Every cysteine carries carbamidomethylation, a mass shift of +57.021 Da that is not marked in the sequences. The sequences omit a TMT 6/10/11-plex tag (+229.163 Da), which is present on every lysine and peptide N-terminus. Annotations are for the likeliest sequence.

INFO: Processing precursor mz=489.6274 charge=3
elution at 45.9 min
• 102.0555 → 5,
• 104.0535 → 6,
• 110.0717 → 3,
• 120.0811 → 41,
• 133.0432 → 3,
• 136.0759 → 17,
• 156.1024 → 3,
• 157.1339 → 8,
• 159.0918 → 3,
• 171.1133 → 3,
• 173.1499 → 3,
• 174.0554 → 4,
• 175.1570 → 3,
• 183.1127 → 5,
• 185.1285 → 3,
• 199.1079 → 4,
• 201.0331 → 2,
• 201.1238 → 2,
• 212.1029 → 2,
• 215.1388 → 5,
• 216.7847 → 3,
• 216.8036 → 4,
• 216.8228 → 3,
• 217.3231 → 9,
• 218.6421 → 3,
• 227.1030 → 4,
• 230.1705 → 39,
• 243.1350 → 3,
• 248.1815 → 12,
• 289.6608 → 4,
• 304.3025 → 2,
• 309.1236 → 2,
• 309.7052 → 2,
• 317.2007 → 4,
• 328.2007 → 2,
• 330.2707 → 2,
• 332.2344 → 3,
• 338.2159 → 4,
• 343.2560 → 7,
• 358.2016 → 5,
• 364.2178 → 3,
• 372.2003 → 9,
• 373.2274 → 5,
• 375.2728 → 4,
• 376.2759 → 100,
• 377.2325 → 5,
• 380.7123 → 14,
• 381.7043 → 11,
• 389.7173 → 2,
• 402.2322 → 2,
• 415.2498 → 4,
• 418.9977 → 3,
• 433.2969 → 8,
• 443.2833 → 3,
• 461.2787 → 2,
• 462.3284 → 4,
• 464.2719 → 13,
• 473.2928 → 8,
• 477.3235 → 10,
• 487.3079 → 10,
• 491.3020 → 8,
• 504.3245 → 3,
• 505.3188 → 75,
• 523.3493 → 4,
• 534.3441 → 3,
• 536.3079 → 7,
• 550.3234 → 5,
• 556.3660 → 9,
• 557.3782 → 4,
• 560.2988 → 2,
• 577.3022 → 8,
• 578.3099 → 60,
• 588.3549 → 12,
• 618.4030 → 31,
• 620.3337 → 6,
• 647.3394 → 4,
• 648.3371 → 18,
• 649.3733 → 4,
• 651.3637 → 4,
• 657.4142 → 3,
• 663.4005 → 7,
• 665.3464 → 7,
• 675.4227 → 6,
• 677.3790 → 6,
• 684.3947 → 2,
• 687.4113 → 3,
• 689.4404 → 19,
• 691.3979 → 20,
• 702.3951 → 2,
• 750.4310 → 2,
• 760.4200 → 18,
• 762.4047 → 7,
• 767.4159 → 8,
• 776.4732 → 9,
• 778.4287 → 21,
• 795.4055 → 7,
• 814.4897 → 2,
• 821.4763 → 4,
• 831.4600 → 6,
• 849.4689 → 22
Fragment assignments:
| m/z | ion |
|---|---|
| 376.2759 | y1 |
| 505.3188 | y2 |
| 578.3099 | b3 |
| 120.0811 | immonium F |
| 230.1705 | tag ion |
| 618.4030 | y3 |
| 849.4689 | b6 |
| 778.4287 | b5 |
| 691.3979 | b4 |
| 689.4404 | y4 |
| 760.4200 | b5-H2O |
| 464.2719 | b2 |
| 487.3079 | y2-H2O |
| 776.4732 | y5 |
| 157.1339 | AL-CO internal |
| 663.4005 | a4 |
| 831.4600 | b6-H2O |
| 183.1127 | LS-H2O internal |
| 215.1388 | LE-CO internal |
| 550.3234 | a3 |
| 102.0555 | immonium E |
| 317.2007 | b1 |
| 821.4763 | a6 |
| 185.1285 | AL internal |
| 243.1350 | LE internal |
| 201.1238 | LS internal |
| 309.7052 | y3²⁺ |
| 750.4310 | a5 |
| 560.2988 | b3-H2O |
Best match: SFNLSALEK
Probability: 0.99
PTMs: only the fixed ones
Molecular formula: C61[13C]8H113N13[15N]2O19
Monoisotopic mass: 1465.8546 Da
Mass error: +3.9 ppm
Share of listed intensity explained: 59%
Bond coverage: 8 of 8
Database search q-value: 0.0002
Organism: Rattus norvegicus
Precursor neutral mass: 1465.860 Da

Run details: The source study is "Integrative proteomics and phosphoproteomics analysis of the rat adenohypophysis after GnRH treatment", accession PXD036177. Sample source (organism): Rattus norvegicus. Experimental condition: material: adenohypophysis; multiplexed conditions: negative control and GnRH (gonadorelin) treated. The digesting enzyme was trypsin. Fragmentation: HCD; instrument: Q Exactive HF.